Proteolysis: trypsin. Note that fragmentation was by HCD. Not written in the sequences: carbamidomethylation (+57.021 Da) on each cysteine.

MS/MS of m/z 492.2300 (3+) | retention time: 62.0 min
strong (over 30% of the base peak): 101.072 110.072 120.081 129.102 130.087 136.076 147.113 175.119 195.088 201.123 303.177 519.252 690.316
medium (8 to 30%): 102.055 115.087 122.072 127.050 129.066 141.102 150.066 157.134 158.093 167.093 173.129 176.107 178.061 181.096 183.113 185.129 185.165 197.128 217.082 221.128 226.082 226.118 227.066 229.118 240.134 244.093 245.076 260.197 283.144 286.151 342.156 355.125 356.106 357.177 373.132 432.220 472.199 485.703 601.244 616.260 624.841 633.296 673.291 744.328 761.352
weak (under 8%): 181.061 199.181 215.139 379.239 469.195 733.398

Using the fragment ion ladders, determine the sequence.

The neutral mass of the precursor (m/z 492.2300, 3+) is 1473.668 Da.

Beginning at water plus a proton (19.018), read the y ions from the C-terminus:
y1 175.119: +156.101 = R
y2 303.177: +128.058 = Q
y3 432.220: +129.043 = E
y4 519.252: +87.032 = S
y5 633.296: +114.044 = N
y6 690.316: +57.020 = G
y7 761.352: +71.036 = A
Spacing between the final y ion and MH+: 713.32 = a stretch that the mass alone does not identify

The b series is read from the N-terminus and starts from a proton (1.007):
b2 229.118: +228.111 = possibly D + L/I, or E + V, or M + P
b3 357.177: +128.059 = Q
b4 472.199: +115.022 = D
b5 601.244: +129.045 = E

b 601.244 plus y 761.352 differs from the neutral mass plus two protons by 113.09 = L/I

The steps fix [228.111 Da]QDELAGNSEQR, where a mass stands for residues that they leave open. Mass does not tell L from I, so L stands for either.

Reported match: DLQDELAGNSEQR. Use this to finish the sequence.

DL accounts for the 228.111 gap (calc. 228.111).
Total: 1473.670 Da calculated, 1473.668 Da from the precursor.

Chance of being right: 0.99
Annotation:
101.072,imm Q
102.055,imm E
158.093,y1-NH3+
175.119,y1+
201.123,a2+
229.118,b2+
286.151,y2-NH3+
303.177,y2+
357.177,b3+
432.220,y3+
472.199,b4+
519.252,y4+
601.244,b5+
633.296,y5+
673.291,y6-NH3+
690.316,y6+
744.328,y7-NH3+
761.352,y7+